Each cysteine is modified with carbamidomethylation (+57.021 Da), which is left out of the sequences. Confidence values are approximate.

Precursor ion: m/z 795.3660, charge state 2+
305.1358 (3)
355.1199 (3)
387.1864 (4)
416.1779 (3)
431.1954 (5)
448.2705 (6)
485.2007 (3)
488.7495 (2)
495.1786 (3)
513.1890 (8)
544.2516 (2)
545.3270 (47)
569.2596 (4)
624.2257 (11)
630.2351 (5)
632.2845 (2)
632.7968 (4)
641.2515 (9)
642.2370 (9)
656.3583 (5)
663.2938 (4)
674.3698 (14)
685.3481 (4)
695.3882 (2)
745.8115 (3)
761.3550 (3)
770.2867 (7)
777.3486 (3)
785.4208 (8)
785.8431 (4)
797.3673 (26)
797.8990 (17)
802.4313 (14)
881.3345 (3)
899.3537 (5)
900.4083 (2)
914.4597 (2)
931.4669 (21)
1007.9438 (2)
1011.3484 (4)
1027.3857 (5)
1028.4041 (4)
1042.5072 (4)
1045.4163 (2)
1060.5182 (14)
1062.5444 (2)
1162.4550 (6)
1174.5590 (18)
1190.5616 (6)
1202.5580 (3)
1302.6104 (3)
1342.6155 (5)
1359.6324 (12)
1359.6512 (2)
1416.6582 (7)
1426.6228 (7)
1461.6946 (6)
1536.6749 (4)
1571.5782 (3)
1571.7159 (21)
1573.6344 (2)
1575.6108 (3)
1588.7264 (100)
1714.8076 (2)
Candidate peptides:
1) ETGQNEEQEPSLTK - 0.99
Molecular formula: C64H104N18O29; Precursor mass error: -2.6 ppm; Share of listed intensity explained: 42%; Bond coverage: 9 of 13; Protein match: Sterile alpha motif domain-containing protein 9-like (Samd9l, Q69Z37); Protein positions: 121-134; Species: Mus musculus; Neutral mass: 1588.717 Da
Peak identities:
- 416.18: b4
- 448.27: y4
- 513.19: b5-NH3
- 545.33: y5
- 641.25: b6-H2O
- 642.24: b6-NH3
- 656.36: y6-H2O
- 674.37: y6
- 770.29: b7-H2O
- 802.43: y7
- 899.35: b8-NH3
- 914.46: y8-NH3
- 931.47: y8
- 1027.39: b9-H2O
- 1042.51: y9-H2O
- 1045.42: b9
- 1060.52: y9
- 1174.56: y10
- 1302.61: y11
- 1342.62: y12-NH3
- 1359.63: y12
- 1426.62: b13-NH3

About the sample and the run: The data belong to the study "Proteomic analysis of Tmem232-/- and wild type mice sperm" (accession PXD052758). In terms of species, the sample is from Mus musculus. Sample conditions: material: sperm from caudal epididymis; time: 8 weeks old; multiplexed genotypes: Tmem232 knockout and wild type. Digest: trypsin. Acquisition was done on timsTOF Pro. Where isotope peaks gave a fragment's charge, it was converted to its singly charged m/z.